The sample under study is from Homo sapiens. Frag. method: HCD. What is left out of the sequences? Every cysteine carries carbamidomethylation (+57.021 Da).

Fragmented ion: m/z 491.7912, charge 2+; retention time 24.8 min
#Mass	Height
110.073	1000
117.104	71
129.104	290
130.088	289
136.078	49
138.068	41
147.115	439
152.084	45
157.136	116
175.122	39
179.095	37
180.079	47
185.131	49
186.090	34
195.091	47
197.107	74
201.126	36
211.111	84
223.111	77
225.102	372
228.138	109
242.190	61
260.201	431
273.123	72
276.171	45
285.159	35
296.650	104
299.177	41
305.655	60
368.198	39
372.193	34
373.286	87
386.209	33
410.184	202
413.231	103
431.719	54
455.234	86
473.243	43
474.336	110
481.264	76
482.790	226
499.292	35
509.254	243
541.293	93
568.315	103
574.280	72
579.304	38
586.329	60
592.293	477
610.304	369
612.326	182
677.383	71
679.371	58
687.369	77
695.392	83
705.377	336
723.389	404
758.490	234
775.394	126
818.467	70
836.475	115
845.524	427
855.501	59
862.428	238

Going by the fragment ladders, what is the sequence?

With m/z 491.7912 and charge 2+, the precursor has a neutral mass of 981.568 Da.

The y ions, taken from the C-terminus, build up from water plus a proton (19.018):
y1 147.115: +128.097 = K
y2 260.201: +113.086 = L/I
y3 373.286: +113.085 = L/I
y4 474.336: +101.050 = T
y 758.490: +284.154 = maybe Q + R; order not shown
y 845.524: +87.034 = S
What remains between the final y ion and the whole peptide (MH+)? 137.05 = H

b series read N-terminus first; origin at a proton (1.007):
b2 225.102: +224.095 = maybe H + S; order not shown
b4 410.184: +185.082 = maybe A + N, or G + Q; order not shown
b5 509.254: +99.070 = V
b6 610.304: +101.050 = T
b7 723.389: +113.085 = L/I
b8 836.475: +113.086 = L/I
Final b -> MH+ less water: 128.09 = K

Result: HS[gap 185.082]VTLLK, incomplete where a mass is shown. L is written for L/I.

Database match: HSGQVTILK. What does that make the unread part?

The gap of 185.082 is GQ, calculated 185.080.
Whole peptide: calculated 981.561 Da, measured 981.568.

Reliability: confident
Ions assigned: 110.073: imm H; 592.293: b6-H2O; 147.115: y1; 260.201: y2; 845.524: y8; 723.389: b7; 225.102: b2; 610.304: b6; 705.377: b7-H2O; 129.104: y1-H2O; 130.088: y1-NH3; 509.254: b5; 758.490: y7; 482.790: prec-H2O^2+; 410.184: b4; 836.475: b8; 474.336: y4; 228.138: QV internal; 296.650: b6-H2O^2+; 373.286: y3; 695.392: a7; 197.107: a2; 273.123: SGQ internal; 818.467: b8-H2O; 242.190: y2-H2O; 305.655: b6^2+; 201.126: VT internal; 285.159: GQV internal; 372.193: SGQV internal; 186.090: GQ internal; 386.209: GQVT internal